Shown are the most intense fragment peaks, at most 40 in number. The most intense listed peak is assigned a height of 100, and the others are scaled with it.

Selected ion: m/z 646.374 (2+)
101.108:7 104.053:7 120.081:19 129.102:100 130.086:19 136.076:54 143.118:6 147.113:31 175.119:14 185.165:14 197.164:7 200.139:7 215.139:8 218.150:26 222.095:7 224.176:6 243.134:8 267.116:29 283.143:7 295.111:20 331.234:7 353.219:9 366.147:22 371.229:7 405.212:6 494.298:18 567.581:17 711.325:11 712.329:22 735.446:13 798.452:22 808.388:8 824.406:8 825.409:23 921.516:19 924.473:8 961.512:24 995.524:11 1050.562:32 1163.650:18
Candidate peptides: {"KLEWAAVYIAK": 0.99}
Chemical formula: C63H98N14O15
Cleavages seen: 8 of 10
Protein: Voltage-dependent anion-selective channel (25N14.5, Q586M2)
Taxon: Trypanosoma brucei
Measured neutral mass: 1290.733 Da
Stretches of unproven order: A5-V7
Fragment assignments: y_1 = 147.113, y_2 = 218.150, y_3 = 331.234, y_4 = 494.298, y_7 = 735.446, y_8 = 921.516, y_9 = 1050.562, y_10 = 1163.650, b_3 = 371.229, b_7 = 798.452, b_8 = 961.512, y_1-H2O = 129.102, y_1-NH3 = 130.086, y_2-H2O = 200.139, b_2-H2O = 224.176, b_3-H2O = 353.219, a_1 = 101.108, int LE-CO = 215.139, int LE = 243.134, int AAVY = 405.212, Y immonium = 136.076

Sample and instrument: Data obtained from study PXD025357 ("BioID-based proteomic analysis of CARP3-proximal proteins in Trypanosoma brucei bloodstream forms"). The sample derives from Trypanosoma brucei. Experimental condition: material: cells; time: bloodstream form. The sample was digested using trypsin. The instrument in this experiment was Q Exactive. Processing: isotope clusters collapsed and converted to charge 1; other peaks left as measured.